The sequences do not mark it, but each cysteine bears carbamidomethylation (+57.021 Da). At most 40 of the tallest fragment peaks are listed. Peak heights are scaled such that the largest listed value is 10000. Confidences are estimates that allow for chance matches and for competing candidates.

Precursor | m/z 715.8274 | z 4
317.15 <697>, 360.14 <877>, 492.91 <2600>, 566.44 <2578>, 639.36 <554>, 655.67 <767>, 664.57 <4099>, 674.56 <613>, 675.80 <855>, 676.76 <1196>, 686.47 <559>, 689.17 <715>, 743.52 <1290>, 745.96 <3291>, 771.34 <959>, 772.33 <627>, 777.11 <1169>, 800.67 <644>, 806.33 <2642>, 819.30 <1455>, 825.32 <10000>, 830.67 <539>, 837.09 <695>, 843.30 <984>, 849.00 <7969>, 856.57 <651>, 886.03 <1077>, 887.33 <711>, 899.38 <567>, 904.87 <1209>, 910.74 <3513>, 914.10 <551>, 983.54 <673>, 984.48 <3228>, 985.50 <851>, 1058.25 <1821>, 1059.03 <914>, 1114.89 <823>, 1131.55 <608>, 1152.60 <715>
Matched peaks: 887.33: y8; 984.48: y9 +P; 492.91: y9^2; 1131.55: y10 +F; 566.44: y10^2; 745.96: y13^2 +PFD; 914.10: y16^2 +HAQ; 1058.25: y19^2 +SNS; 1114.89: y20^2 +I; 743.52: y20^3; 777.11: y21^3 +T; 806.33: y22^3 +S; 825.32: y23^3 +G; 849.00: y24^3 +A; 910.74: y26^3 +GQ; 317.15: b3 +MGQ; 856.57: b17-18^2; 360.14: a4; 676.76: y18^3 or b14-18^2; 985.50: y9+i
Peptide call: MGQAGSTISNSHAQPFDFPDD[Dehydrated]SQNAKK
Match probability: 0.35
Other possibilities: MGQAGSTISNSHAQPFDFPDDS[Dehydrated]QNAKK (confidence 0.30); MGQAGSTISNSHAQPFDFPD[Dehydrated]DSQNAKK (confidence 0.15)
The doubt is over which residue is modified.
Source protein: Gap junction alpha-1 protein (Gja1, P23242)
Location: 320-346
Species: Mus musculus
Measured neutral mass: 2859.280 Da

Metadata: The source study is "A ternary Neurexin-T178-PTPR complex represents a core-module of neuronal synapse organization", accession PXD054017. The study's record names Mus musculus and Rattus norvegicus. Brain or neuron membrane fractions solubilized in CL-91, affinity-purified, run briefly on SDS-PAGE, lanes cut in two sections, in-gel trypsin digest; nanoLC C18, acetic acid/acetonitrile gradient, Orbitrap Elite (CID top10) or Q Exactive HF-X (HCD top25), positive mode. Experimental condition: material: brain membrane fraction; treatment: affinity purification with anti-XKR6; method: Orbitrap Elite, CID top10. Peptides were produced with trypsin as the protease. Fragment tolerance: 0.5 m/z.